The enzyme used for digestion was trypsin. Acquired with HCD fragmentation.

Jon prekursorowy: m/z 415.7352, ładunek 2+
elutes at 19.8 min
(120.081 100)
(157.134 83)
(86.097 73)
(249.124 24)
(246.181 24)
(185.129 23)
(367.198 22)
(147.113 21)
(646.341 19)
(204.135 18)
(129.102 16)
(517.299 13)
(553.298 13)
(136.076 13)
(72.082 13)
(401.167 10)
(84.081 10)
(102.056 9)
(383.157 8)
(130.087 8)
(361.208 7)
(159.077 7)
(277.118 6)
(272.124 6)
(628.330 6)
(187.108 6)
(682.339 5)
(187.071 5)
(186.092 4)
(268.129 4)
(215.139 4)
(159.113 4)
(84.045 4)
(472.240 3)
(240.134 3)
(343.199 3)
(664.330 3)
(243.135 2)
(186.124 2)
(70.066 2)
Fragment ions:
147.113,y1
246.181,y2
361.208,y3
517.299,y5
646.341,y6
185.129,b2
129.102,y1-18
130.087,y1-17
343.199,y3-18
628.330,y6-18
157.134,a2
159.077,internal EG-28
187.071,internal EG
215.139,internal LE-28
243.135,internal LE
272.124,internal GVD
401.167,internal EGVD
72.082,Imm-V
84.045,Imm-E-18
84.081,Imm-K-17
86.097,Imm-L/I
102.056,Imm-E
Possible identities:
* ALEGVDVK - 0.99
Chemical formula: C36H63N9O13 | Intensity explained: 60% | Bonds covered: 5 of 7 | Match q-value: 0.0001 | Measured neutral mass: 829.456 Da